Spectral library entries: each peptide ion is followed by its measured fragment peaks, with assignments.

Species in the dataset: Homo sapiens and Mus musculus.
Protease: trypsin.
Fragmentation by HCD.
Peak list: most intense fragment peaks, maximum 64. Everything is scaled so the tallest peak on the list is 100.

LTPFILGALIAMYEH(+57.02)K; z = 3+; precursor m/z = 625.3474
101.072|14
102.055|13 = immonium E
104.053|17 = immonium M
110.072|22 = immonium H
120.081|96 = immonium F
129.102|37 = y(1)-18
130.086|19 = y(1)-17
131.082|14
132.102|17
133.043|82
133.086|36
136.076|50 = immonium Y
142.123|35
143.118|28
147.113|26 = y(1)
152.107|17
159.092|12
167.093|20
169.134|15
171.113|21
173.128|13
175.119|18
184.073|26
185.165|14
187.144|73 = a(2)
197.129|17 = b(2)-18
199.181|29
215.139|56 = b(2)
217.134|73
226.180|25
227.175|16
233.165|23
242.150|27 = internal-LGA
245.129|100
261.158|21
274.086|24
326.171|12
327.238|14
341.192|35 = y(2)
355.234|25 = internal-ILGA
358.212|50 = internal-PFI
470.238|13 = y(3)
486.271|14
546.247|13
569.252|38
571.360|12
595.307|13 = y(10)^2+
599.357|50 = internal-PFILGA
633.299|38 = y(4)
652.339|14
712.440|32
717.374|16
751.397|12
764.338|36 = y(5)
799.359|15
830.456|12 = y(14)^2+
835.373|92 = y(6)
948.462|36 = y(7)
961.536|24
977.499|12
1061.545|20 = y(8)
1062.535|12
1189.603|33 = y(10)
1302.682|20 = y(11)
Confidence in the match: 0.90